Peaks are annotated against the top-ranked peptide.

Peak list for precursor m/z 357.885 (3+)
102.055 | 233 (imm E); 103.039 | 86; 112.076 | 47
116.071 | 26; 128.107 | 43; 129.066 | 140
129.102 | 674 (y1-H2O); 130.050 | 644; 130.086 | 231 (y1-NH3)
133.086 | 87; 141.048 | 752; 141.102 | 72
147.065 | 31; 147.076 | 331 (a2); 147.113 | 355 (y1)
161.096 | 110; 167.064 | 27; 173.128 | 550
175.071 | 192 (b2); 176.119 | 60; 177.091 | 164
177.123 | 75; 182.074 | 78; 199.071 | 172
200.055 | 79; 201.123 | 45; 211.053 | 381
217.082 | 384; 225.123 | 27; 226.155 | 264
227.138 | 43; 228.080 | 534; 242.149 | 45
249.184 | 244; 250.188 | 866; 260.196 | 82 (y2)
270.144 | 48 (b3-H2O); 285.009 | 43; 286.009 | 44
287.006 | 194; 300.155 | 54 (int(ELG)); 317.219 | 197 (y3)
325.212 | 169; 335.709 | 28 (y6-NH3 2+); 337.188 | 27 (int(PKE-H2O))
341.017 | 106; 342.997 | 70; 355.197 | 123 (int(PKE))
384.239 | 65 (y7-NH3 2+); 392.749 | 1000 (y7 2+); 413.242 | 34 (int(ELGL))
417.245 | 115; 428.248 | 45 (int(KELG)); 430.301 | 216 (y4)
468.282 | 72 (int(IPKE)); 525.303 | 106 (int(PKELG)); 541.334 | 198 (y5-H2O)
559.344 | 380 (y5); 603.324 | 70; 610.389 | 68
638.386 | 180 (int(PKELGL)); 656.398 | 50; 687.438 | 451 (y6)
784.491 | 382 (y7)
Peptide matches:
1. SSIPKELGLK (0.99)
PTMs: none
Matched intensity: 45%
Backbone bonds with an ion: 8 of 9
Protein match: Thioredoxin reductase, putative (AFUA_5G03540, Q4WEM5)
Protein positions: 283-292
Measured neutral mass: 1070.633 Da
Stretches of unproven order: none

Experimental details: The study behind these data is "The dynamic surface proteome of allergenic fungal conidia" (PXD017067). Digestion enzyme: trypsin. The mass spectrometer was Q Exactive.